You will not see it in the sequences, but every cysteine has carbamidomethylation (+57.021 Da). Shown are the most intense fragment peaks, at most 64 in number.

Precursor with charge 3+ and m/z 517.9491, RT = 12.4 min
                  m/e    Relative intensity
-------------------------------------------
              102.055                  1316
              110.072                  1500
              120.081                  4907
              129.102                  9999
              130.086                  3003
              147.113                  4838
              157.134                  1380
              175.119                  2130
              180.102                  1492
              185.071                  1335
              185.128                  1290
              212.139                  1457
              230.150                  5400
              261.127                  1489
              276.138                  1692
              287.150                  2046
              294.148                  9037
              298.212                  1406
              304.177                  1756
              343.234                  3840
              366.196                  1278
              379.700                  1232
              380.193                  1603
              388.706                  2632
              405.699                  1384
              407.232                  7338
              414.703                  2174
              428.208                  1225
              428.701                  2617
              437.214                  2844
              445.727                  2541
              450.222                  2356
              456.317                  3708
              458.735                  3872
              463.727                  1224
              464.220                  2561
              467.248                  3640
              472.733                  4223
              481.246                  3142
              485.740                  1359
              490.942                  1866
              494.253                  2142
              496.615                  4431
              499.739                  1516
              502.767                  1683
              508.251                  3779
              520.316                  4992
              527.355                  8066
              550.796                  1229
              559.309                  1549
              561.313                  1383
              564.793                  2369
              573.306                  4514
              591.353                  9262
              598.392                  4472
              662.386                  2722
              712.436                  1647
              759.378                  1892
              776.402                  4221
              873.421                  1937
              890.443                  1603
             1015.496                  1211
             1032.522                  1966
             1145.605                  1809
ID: FRKETNNAAIIM[Oxidation]K
Assignment confidence: very high
Modified residues: oxidation on M12; Matched intensity: 78%; Bond coverage: 9 of 12; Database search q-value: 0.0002; Observed mass: 1550.825 Da; Order taken from the database: F1-R2, K3-E4, T5-N6
Matched peaks: 147.113: y1+, 294.148: y2+, 407.232: y3+, 520.316: y4+, 591.353: y5+, 662.386: y6+, 304.177: b2+, 561.313: b4+, 776.402: b6+, 388.706: b6++, 890.443: b7+, 445.727: b7++, 481.246: b8++, 1032.522: b9+, 1145.605: b10+, 573.306: b10++, 129.102: y1-H2O+, 130.086: y1-NH3+, 230.150: y2-CH4SO+, 276.138: y2-H2O+, 343.234: y3-CH4SO+, 456.317: y4-CH4SO+, 527.355: y5-CH4SO+, 598.392: y6-CH4SO+, 712.436: y7-CH4SO+, 287.150: b2-NH3+, 759.378: b6-NH3+, 379.700: b6-H2O++, 380.193: b6-NH3++, 873.421: b7-NH3+, 437.214: b7-NH3++, 472.733: b8-NH3++, 1015.496: b9-NH3+, 508.251: b9-NH3++, 564.793: b10-NH3++, 496.615: precursor-CH4SO+++, 157.134: internal AI-CO, 185.128: internal AI, 261.127: internal IM[Oxidation], 298.212: internal AII, 102.055: immonium E, 120.081: immonium F

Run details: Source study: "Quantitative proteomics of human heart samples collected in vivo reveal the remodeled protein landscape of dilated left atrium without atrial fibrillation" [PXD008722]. The sample material stems from Homo sapiens. Experimental condition: material: right atrium biopsy; clinical group: mitral valve regurgitation; fraction: 7. The digest was prepared with trypsin. Data were collected with HCD fragmentation on Q Exactive.